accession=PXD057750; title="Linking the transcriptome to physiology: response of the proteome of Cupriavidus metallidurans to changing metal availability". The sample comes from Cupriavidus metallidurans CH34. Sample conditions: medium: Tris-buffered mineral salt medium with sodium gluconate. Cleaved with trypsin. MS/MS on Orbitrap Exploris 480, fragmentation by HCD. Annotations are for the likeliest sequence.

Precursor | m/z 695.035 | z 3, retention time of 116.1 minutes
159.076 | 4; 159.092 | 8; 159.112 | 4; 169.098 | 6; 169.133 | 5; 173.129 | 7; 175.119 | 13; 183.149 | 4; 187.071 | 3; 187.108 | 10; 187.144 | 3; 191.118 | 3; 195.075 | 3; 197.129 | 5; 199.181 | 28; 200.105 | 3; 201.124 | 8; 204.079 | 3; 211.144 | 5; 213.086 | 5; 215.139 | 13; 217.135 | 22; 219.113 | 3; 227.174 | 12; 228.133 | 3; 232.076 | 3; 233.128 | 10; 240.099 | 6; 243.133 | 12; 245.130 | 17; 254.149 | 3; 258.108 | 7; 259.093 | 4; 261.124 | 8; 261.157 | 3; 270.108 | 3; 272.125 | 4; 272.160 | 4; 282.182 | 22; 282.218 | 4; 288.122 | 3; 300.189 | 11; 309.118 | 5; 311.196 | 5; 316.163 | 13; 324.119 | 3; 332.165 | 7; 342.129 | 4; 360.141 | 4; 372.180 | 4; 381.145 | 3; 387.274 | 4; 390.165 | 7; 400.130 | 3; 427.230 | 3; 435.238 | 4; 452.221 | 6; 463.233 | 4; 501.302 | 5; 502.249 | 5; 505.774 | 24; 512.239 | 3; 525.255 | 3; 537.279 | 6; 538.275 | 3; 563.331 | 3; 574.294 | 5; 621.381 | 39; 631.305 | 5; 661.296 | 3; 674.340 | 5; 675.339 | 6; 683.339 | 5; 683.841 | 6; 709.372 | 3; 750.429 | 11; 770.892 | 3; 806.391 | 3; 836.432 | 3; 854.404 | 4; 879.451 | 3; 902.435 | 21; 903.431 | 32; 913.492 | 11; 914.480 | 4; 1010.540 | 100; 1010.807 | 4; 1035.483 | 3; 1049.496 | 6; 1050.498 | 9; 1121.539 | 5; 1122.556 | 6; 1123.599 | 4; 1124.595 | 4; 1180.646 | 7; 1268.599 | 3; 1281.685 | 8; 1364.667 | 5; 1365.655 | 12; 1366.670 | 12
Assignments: 159.112 = a2; 169.098 = b2-H2O; 175.119 = y1; 187.108 = b2; 254.149 = int TGL-H2O; 272.160 = int TGL; 282.182 = b3-H2O; 300.189 = b3; 311.196 = y5++; 332.165 = int SLM; 342.129 = int EET-H2O; 360.141 = int EET; 387.274 = y3; 390.165 = int PYE; 505.774 = y8++; 621.381 = y5; 750.429 = y6; 913.492 = y7; 1010.540 = y8; 1180.646 = y10; 1281.685 = y11
Peptide candidates: {"VSLMLEETGLPYEPHLVR": 0.99}
Elemental formula: C94H151N23O28S
Calculated monoisotopic mass: 2082.0820 Da
Explained intensity: 38%
Backbone bonds with an ion: 10 of 17
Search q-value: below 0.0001
Protein: Glutathione S-transferase enzyme with thioredoxin-like domain protein (gst, Q1LDI5)
Order not shown by the fragments: V1-S2, M4-E7, G9-L10, P14-H15, L16-V17
Likely also present: LLEQC(cam)APFAFPMHFSQR (3+, m/z 693.67): 227.174 = b2; 537.279 = y4; 674.340 = y5; 902.435 = y7; 1049.496 = y8